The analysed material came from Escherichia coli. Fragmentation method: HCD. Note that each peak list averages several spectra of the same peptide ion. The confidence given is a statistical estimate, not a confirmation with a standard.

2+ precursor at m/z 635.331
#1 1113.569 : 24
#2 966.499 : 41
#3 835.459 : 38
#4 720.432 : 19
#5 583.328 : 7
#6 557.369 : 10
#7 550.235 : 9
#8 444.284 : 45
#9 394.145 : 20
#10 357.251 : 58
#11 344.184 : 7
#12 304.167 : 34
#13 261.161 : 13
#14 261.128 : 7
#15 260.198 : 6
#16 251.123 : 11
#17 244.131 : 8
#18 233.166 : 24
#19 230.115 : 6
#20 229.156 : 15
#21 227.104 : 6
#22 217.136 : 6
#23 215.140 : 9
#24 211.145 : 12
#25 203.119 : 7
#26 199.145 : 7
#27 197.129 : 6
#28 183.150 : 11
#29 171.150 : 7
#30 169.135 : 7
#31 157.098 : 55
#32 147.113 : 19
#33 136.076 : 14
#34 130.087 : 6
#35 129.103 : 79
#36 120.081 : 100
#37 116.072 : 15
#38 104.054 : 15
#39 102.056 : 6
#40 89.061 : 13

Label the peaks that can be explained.
104.054: imm. M
120.081: imm. F
129.103: a1
130.087: y1-17
136.076: imm. Y
147.113: y1
157.098: b1
183.150: int. PL-28
211.145: int. PL
260.198: y2
304.167: b2
357.251: y3
394.145: int. FMD
444.284: y4
550.235: b4
557.369: y5
720.432: y6
835.459: y7
966.499: y8
1113.569: y9

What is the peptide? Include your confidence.
(+43.01)-LFMDYLSPLK (high, 99%)

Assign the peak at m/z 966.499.
Peak at m/z 966.499, assigned y8: the last 8 residues (MDYLSPLK), charge 1+.